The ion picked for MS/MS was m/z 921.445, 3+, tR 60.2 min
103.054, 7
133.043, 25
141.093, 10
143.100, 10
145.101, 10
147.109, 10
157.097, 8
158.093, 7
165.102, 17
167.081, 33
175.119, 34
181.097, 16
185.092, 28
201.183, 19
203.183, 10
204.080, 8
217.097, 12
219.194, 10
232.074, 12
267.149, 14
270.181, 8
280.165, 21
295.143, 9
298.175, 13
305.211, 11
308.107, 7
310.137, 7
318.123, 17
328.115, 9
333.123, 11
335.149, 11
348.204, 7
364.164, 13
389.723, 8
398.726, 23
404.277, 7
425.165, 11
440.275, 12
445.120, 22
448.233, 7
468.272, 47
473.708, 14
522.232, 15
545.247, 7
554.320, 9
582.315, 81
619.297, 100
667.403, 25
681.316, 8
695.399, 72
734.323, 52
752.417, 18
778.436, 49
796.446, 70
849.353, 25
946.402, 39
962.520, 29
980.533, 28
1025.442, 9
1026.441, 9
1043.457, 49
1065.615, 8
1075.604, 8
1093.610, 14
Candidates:
* (+304.21)-YNLTPSIFFC(+57.02)ATPPDDGNLC(+57.02)R	0.99
Modifications: an iTRAQ 8-plex tag on the N-terminus, carbamidomethylation on C10 and carbamidomethylation on C20
Elemental formula: C115[13C]7H184N31[15N]O37S2
Theoretical neutral mass: 2761.3147 Da
Matched intensity: 81%
Backbone bonds with an ion: 14 of 20
Neutral mass: 2761.313 Da
Order taken from the database: P5-S6, F8-T12, G17-N18
Peak assignments: 133.043: Imm-C(cam), 157.097: internal PS-CO, 158.093: y(1)-NH3, 167.081: internal PS-H2O, 175.119: y(1), 185.092: internal PS, 204.080: internal C(+57.02)A-CO, 232.074: internal C(+57.02)A, 267.149: internal FF-CO, 280.165: internal PSI-H2O, 295.143: internal FF, 298.175: internal PSI, 305.211: intact tag, 308.107: internal FC(+57.02), 310.137: internal PPD, 318.123: y(2)-NH3, 328.115: internal PDD, 333.123: internal C(+57.02)AT, 335.149: y(2), 425.165: internal PPDD, 440.275: a(1), 448.233: y(3), 468.272: b(1), 473.708: y(8)++, 522.232: y(9)++, 545.247: y(4)-NH3, 554.320: a(2), 582.315: b(2), 619.297: y(5), 667.403: a(3), 695.399: b(3), 734.323: y(6), 778.436: b(4)-H2O, 796.446: b(4), 849.353: y(7), 946.402: y(8), 962.520: b(6)-H2O, 980.533: b(6), 1025.442: y(9)-H2O, 1026.441: y(9)-NH3, 1043.457: y(9), 1065.615: a(7), 1075.604: b(7)-H2O, 1093.610: b(7)

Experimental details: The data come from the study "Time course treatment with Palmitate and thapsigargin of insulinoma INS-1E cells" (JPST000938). The sample under study is from Rattus rattus. Digest: trypsin. Peptides were fragmented with HCD and the spectra were recorded on LTQ Orbitrap Velos.